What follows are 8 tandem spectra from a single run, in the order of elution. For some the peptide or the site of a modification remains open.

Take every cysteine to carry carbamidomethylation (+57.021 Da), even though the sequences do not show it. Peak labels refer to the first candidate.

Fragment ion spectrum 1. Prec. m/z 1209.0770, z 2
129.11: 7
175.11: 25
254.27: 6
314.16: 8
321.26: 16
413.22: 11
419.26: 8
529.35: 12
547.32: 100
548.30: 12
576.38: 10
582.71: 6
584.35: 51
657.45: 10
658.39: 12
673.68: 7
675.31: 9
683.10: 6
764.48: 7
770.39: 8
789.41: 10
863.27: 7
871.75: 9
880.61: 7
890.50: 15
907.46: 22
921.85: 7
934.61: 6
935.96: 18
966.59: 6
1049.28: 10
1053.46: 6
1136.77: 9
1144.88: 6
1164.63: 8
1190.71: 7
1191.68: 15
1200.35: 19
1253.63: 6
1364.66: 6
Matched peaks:
* 321.26 = y3
* 547.32 = y5
* 675.31 = y6
* 789.41 = y7
* 890.50 = y8
* 1053.46 = y9
* 1253.63 = y11
* 254.27 = b2
* 584.35 = b5
* 770.39 = b6
* 907.46 = b7
* 1164.63 = b10
* 1364.66 = b12
* 683.10 = b12(2+)
* 764.48 = b13(2+)
* 935.96 = b16(2+)
* 1049.28 = b18(2+)
* 529.35 = y5-H2O
* 657.45 = y6-H2O
* 658.39 = y6-NH3
* 1200.35 = parent-H2O(2+)
* 548.30 = y5+i
Peptide call: RPTNDWHGSLSLYTNQPESSK (prob. 99%)
PTMs: none; Elemental formula: C104H157N31O36; Residues the ladder does not order: R1-P2, T3-D5, G8-L10, S11-L12, P17-E18, S19-K21

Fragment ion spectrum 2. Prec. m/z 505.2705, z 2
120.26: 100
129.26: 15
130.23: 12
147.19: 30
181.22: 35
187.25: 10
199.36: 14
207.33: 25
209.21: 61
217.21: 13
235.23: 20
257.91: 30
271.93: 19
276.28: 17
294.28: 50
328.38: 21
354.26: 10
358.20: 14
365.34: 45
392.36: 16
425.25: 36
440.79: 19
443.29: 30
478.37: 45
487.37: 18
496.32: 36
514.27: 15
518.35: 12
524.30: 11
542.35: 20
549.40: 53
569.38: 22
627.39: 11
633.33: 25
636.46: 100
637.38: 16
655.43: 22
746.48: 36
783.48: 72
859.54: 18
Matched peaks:
* 147.19 = y1
* 294.28 = y2
* 569.38 = y4
* 783.48 = y6
* 392.36 = y6(2+)
* 440.79 = y7(2+)
* 129.26 = y1-H2O
* 276.28 = y2-H2O
* 209.21 = b2-H2O
* 496.32 = parent-H2O(2+)
* 120.26 = immonium F
Peptide call: EPTLFQFK (prob. 95%)
PTMs: none; Elemental formula: C49H72N10O13; Residues the ladder does not order: T3-L4, F5-Q6

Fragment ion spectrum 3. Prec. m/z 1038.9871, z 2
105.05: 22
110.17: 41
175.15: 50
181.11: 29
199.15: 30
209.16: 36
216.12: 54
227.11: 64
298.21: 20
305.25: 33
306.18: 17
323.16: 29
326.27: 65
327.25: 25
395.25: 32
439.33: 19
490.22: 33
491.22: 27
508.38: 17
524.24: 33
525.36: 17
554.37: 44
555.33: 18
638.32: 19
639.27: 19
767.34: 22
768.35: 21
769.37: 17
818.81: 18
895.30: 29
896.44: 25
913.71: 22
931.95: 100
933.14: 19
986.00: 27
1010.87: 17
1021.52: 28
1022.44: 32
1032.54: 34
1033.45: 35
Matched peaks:
* 175.15 = y1
* 395.25 = y3
* 524.24 = y4
* 638.32 = y5
* 767.34 = y6
* 895.30 = y7
* 1032.54 = y8
* 216.12 = b2
* 769.37 = b7
* 199.15 = b2-NH3
* 110.17 = immonium H
Peptide call: SQPEVLDYLHQENEYGR (prob. 98%)
PTMs: none; Elemental formula: C90H133N25O32; Residues the ladder does not order: S1-Q2, P3-D7, Y8-L9, Y15-G16

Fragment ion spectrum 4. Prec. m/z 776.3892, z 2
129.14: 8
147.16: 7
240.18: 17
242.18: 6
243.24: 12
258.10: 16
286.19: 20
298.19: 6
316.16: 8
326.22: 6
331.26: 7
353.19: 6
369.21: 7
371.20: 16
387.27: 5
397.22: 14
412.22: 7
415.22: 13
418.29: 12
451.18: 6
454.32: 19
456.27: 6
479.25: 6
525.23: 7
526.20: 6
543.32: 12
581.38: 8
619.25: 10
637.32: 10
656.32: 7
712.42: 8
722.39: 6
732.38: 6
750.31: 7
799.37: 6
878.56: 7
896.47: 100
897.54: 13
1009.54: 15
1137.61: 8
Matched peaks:
* 147.16 = y1
* 331.26 = y3
* 418.29 = y4
* 581.38 = y5
* 712.42 = y6
* 799.37 = y7
* 896.47 = y8
* 1009.54 = y9
* 1137.61 = y10
* 286.19 = b3
* 415.22 = b4
* 543.32 = b5
* 656.32 = b6
* 129.14 = y1-H2O
* 242.18 = y2-H2O
* 243.24 = y2-NH3
* 878.56 = y8-H2O
* 397.22 = b4-H2O
* 525.23 = b5-H2O
* 258.10 = a3
* 387.27 = a4
* 897.54 = y8+i
Peptide call: GDIEQIPSMYSALK (prob. 99%)
PTMs: none; Elemental formula: C68H110N16O23S; Residues the ladder does not order: G1-I3, A12-L13

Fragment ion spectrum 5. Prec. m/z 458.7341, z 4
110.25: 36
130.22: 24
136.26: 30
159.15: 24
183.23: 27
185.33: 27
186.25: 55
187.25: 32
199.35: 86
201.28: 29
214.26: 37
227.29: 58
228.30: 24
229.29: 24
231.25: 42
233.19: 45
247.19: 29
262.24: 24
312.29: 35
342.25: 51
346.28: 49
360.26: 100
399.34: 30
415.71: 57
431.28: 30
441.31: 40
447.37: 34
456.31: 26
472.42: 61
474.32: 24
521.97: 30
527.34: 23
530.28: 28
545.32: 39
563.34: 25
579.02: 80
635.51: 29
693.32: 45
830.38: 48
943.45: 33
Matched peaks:
* 262.24 = y2
* 399.34 = y3
* 530.28 = y4
* 693.32 = y5
* 830.38 = y6
* 415.71 = y6(2+)
* 943.45 = y7
* 472.42 = y7(2+)
* 521.97 = y8(2+)
* 579.02 = y9(2+)
* 635.51 = y10(2+)
* 563.34 = b5
* 130.22 = y1-NH3
* 474.32 = b4-H2O
* 545.32 = b5-H2O
* 110.25 = immonium H
* 136.26 = immonium Y
Peptide call: QYVTALNVIHYMHDK (prob. 99%)
PTMs: none; Elemental formula: C83H126N22O23S; Residues the ladder does not order: Q1-A5, D14-K15

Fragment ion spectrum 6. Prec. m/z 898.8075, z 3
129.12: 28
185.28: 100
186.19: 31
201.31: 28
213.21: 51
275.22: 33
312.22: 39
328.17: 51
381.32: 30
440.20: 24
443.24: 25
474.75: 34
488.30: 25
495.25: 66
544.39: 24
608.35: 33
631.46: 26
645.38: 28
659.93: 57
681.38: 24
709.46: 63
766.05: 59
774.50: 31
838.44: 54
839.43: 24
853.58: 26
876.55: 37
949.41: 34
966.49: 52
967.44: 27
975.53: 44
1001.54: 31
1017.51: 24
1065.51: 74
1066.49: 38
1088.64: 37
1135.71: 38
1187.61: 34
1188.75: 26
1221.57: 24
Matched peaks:
* 381.32 = y3
* 495.25 = y4
* 608.35 = y5
* 709.46 = y6
* 838.44 = y7
* 966.49 = y8
* 1065.51 = y9
* 1221.57 = y11
* 213.21 = b2
* 774.50 = b7
* 1017.51 = b10
* 1088.64 = b11
* 1187.61 = b12
* 766.05 = b16(2+)
* 129.12 = y1-H2O
* 185.28 = a2
* 967.44 = y8+i
* 1066.49 = y9+i
* 1188.75 = b12+i
Peptide call: VLPITIHGDAAVTGQGVVQETLNM[+15.9949]SK (prob. 99%)
PTMs: oxidation on M24; Elemental formula: C116H196N32O39S; Residues the ladder does not order: V1-L2, P3-H7, G8-A10, T13-Q15, M24-K26

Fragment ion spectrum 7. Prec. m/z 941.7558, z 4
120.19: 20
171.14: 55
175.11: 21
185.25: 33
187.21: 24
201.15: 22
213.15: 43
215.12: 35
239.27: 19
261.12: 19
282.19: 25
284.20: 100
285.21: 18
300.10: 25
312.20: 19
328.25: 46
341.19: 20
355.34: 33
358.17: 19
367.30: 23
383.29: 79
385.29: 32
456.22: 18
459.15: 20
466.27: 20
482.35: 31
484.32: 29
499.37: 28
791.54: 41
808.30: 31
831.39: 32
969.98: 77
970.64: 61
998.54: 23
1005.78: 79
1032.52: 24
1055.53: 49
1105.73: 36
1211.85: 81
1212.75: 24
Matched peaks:
* 175.11 = y1
* 499.37 = y4
* 831.39 = y7
* 791.54 = y14(2+)
* 969.98 = y17(2+)
* 1005.78 = y18(2+)
* 1105.73 = y20(2+)
* 1211.85 = y22(2+)
* 808.30 = y22(3+)
* 998.54 = y28(3+)
* 1032.52 = y29(3+)
* 171.14 = b2
* 284.20 = b3
* 383.29 = b4
* 482.35 = b5
* 385.29 = y3-NH3
* 120.19 = immonium F
Peptide call: VALVVTSTTGQGDLPDSIAPLFHGIKDTVGFQPNLR (prob. 90%)
PTMs: none; Elemental formula: C169H271N45O52; Residues the ladder does not order: V1-A2, T6-S7, T9-L14, P15-D16, S17-I18, P20-F22, H23-V29, G30-Q32, P33-L35

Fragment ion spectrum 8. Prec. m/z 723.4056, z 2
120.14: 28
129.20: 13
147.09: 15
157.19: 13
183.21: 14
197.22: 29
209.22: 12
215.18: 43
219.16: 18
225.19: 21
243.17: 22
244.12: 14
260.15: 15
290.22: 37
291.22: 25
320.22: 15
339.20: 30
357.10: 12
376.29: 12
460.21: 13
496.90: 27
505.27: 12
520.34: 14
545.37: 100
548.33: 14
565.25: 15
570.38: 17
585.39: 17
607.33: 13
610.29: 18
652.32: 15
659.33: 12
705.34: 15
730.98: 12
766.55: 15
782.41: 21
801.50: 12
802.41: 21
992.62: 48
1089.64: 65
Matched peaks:
* 147.09 = y1
* 260.15 = y2
* 520.34 = y4
* 782.41 = y6
* 992.62 = y8
* 496.90 = y8(2+)
* 1089.64 = y9
* 545.37 = y9(2+)
* 659.33 = y11(2+)
* 243.17 = b2
* 357.10 = b3
* 225.19 = b2-H2O
* 339.20 = b3-H2O
* 215.18 = a2
* 120.14 = immonium F
Peptide call: ELNPPIFDLFLK (prob. 50%); else ELNPPLFDLFLK (prob. 50%)

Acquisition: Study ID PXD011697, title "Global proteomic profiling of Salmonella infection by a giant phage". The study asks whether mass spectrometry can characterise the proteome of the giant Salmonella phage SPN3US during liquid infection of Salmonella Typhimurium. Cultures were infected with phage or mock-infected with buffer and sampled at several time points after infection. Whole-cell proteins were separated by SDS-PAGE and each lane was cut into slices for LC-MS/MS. Sample conditions: organism: Salmonella enterica serovar Typhimurium; material: cells; medium: M9CA medium with glucose. Proteolysis: trypsin. Acquisition instrument: Orbitrap Fusion Lumos. Fragment masses are of low resolution, good to about 0.5 m/z.